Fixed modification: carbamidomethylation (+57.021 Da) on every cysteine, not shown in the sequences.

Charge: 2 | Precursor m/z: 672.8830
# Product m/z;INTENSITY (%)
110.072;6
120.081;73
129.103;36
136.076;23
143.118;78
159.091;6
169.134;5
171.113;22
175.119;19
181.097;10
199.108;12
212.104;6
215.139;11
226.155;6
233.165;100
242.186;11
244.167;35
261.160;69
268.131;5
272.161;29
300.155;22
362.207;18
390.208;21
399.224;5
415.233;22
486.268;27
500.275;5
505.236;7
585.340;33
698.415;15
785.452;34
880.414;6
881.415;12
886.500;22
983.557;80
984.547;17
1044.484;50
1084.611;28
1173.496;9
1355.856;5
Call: FLTPTSLVAGNPK (99%)
Mods: none; Theoretical neutral mass: 1343.7449 Da; Explained intensity: 76%; Bonds covered: 9 of 12; Taxon: Verticillium dahliae; Neutral mass: 1343.751 Da
Fragment ions: 233.165 (a2), 983.557 (y10), 143.118 (internal-VA-CO), 120.081 (immonium F), 261.160 (b2), 129.103 (y1-H2O), 244.167 (y2), 785.452 (y8), 585.340 (y6), 1084.611 (y11), 486.268 (y5), 415.233 (y4), 886.500 (y9), 300.155 (internal-TPT), 171.113 (internal-VA), 362.207 (b3), 698.415 (y7), 199.108 (internal-TP), 215.139 (internal-LT), 181.097 (internal-TP-H2O), 226.155 (y2-H2O), 212.104 (internal-NP), 399.224 (internal-PTSL)

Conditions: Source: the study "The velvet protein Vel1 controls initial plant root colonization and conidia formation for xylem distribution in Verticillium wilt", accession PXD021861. The sample originates from Verticillium dahliae JR2. Experimental condition: strain: JR2; material: mycelium; medium: potato dextrose medium; time: 72 h growth; extract: GFP-Trap affinity pull-down. Proteins were proteolysed with trypsin. Tandem mass spectra were obtained on Q Exactive HF. Fragments with a clear isotope pattern were recalculated as singly charged ions.